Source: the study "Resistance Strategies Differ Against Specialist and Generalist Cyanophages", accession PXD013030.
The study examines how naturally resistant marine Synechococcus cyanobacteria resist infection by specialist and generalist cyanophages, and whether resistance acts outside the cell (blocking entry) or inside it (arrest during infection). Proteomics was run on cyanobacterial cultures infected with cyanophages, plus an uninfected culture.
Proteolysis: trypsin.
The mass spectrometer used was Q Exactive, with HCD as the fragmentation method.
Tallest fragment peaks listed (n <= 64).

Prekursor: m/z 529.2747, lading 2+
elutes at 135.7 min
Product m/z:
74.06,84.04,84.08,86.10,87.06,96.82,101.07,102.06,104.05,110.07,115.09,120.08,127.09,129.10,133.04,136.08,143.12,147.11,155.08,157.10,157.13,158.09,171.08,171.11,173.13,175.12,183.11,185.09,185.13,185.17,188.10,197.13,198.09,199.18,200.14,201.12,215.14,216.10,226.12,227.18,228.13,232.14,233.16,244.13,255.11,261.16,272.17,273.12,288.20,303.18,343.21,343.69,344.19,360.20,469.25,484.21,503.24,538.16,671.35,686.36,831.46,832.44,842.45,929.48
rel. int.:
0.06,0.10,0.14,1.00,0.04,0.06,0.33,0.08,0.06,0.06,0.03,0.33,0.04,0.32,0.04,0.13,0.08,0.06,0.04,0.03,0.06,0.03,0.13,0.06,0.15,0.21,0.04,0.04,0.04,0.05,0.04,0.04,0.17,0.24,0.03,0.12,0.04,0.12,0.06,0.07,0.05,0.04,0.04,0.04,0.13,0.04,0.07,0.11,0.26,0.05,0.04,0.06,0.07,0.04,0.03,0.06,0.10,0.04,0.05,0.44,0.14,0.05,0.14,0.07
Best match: [Carbamidomethyl]-ASGVPWDLR - strong, 85%; or something unlisted - very weak, 15%
Molecular formula: C47H72N14O14
Calculated monoisotopic mass: 1056.5352 Da
Intensity explained: 52%
Bond coverage: 6 of 8
Order not fixed by the main ion series: P5-D7
Ion assignments: immonium L/I 86.10 | a1 101.07 | int. GV-CO 129.10 | int. GV 157.10 | y1-NH3 158.09 | y1 175.12 | a2 188.10 | int. VP 197.13 | b2-H2O 198.09 | b2 216.10 | int. SGV-H2O 226.12 | int. SGV 244.13 | b3-H2O 255.11 | b3 273.12 | y2 288.20 | y5++ 343.69 | y5 686.36 | y7 842.45 | y8 929.48